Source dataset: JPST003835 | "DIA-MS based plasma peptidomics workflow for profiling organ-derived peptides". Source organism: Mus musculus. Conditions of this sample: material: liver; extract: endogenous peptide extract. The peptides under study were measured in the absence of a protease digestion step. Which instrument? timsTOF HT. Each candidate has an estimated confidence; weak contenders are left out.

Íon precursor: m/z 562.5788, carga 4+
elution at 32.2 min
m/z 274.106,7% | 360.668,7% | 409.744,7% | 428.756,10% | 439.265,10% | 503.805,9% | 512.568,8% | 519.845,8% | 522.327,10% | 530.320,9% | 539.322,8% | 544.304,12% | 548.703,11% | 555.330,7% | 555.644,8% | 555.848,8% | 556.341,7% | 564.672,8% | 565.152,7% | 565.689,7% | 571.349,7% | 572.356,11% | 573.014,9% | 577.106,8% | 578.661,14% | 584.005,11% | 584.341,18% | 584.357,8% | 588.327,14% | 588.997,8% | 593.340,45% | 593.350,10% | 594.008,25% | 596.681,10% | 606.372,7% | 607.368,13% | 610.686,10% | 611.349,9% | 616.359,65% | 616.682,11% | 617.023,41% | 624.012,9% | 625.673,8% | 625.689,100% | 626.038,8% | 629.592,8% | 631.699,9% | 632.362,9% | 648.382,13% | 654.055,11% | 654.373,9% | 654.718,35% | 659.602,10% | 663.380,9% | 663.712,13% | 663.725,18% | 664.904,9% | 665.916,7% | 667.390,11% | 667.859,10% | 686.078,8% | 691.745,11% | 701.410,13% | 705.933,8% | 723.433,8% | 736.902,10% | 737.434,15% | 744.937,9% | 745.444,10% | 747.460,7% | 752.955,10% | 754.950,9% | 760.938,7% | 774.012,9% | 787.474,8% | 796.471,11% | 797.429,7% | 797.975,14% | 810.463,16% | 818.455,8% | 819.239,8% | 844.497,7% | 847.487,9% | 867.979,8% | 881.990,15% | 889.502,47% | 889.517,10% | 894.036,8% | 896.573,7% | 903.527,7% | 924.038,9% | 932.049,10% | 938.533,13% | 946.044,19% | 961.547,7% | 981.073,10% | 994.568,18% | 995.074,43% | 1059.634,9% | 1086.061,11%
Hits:
  SADLKFRIKQKGEYLPLLQ	0.85
Calculated mass: 2246.2787 Da
Precursor error: +3.3 ppm
Explained intensity: 25%
Cleavages seen: 8 of 18
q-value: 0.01
Protein: Ornithine transcarbamylase, mitochondrial (Otc, P11725)
Species: Mus musculus
Fragment annotation: 274.106 b3 | 439.265 b11 3+ | 530.320 b9 2+ | 555.644 b14 3+ | 593.340 b15 3+ | 625.689 b16 3+ | 663.380 b17 3+ | 663.712 b17 3+ isotope | 818.455 b7 | 889.502 b15 2+ | 994.568 b17 2+ | 995.074 b17 2+ isotope | 1059.634 b9